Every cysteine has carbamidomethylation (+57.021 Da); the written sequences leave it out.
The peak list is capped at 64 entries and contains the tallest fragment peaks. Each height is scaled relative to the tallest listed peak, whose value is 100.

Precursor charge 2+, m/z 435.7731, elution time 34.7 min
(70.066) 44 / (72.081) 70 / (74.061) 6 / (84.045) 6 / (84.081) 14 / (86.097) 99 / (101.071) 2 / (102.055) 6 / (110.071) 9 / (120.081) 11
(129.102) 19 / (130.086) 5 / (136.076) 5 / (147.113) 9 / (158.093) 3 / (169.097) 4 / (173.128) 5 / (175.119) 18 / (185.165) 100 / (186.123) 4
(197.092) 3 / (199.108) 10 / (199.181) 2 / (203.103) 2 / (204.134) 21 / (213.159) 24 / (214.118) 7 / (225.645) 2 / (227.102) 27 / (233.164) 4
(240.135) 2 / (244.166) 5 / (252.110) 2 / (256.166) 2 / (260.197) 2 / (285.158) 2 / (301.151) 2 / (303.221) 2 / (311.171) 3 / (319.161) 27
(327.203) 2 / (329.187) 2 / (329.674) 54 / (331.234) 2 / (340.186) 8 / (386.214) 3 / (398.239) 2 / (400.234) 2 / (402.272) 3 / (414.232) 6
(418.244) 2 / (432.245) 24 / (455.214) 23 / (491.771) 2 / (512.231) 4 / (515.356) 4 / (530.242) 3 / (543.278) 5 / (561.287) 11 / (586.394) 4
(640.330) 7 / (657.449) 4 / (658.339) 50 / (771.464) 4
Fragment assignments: 147.113 y1, 260.197 y2, 331.234 y3, 402.272 y4, 515.356 y5, 586.394 y6, 214.118 b2, 285.158 b3, 129.102 y1-H2O, 130.086 y1-NH3, 197.092 b2-NH3, 186.123 a2, 256.166 internal AAI, 327.203 internal AAIA, 72.081 immonium V, 84.081 immonium K-NH3, 86.097 immonium L/I
Best match: VNAAIAAIK [almost certain, 98%]
PTMs: none | Monoisotopic mass: 869.5335 Da | Mass error: -2.1 ppm | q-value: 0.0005 | Species: Homo sapiens | Cleavage: one end was not made by the enzyme

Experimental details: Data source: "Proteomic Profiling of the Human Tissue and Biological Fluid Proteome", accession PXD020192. Material from Homo sapiens was analysed. Digestion protease: trypsin. The instrument was Q Exactive HF, and the fragmentation method was HCD.